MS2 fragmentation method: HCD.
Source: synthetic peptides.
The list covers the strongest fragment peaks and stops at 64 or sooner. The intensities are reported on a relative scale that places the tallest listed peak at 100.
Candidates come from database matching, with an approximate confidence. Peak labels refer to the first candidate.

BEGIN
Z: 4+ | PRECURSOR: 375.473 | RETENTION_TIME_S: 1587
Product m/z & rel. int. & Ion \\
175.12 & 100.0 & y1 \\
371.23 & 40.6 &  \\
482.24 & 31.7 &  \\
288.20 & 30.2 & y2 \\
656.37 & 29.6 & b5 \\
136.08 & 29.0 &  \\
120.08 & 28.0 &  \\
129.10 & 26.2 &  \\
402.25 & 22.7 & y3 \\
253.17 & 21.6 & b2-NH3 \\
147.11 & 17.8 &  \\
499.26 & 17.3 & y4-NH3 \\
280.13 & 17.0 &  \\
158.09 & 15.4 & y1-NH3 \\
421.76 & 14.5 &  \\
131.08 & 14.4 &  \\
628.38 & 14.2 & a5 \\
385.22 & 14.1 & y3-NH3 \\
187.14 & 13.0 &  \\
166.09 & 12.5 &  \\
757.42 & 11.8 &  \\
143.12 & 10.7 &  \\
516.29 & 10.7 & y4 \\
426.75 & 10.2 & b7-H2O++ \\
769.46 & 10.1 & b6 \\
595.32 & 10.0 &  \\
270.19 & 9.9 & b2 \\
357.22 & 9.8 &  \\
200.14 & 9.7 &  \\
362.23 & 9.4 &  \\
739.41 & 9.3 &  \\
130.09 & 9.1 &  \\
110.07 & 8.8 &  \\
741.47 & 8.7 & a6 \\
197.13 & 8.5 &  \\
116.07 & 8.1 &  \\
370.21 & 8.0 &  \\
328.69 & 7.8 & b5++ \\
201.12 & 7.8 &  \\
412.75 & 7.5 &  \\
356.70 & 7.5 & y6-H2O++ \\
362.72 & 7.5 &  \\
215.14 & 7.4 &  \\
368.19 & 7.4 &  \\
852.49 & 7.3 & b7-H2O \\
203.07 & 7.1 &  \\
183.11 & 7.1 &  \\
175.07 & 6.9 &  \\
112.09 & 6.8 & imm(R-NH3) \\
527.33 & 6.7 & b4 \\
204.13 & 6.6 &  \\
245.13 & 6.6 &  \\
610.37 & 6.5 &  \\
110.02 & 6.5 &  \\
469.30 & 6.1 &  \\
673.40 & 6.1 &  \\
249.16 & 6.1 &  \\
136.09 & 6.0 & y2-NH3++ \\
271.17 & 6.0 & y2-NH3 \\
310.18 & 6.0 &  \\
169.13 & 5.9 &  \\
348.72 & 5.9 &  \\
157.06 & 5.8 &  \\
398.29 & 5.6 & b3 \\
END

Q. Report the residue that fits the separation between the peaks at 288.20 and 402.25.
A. The spacing comes out at 114.05. That corresponds to asparagine (N), residue mass 114.04.

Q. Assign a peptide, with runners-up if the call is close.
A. LRKEELTLNNIR [0.99]

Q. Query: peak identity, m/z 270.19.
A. m/z 270.19, ion b2, the first 2 residues (LR), charge 1+.

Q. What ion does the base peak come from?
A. m/z 175.12 is y1: the last residue (R), charge 1+.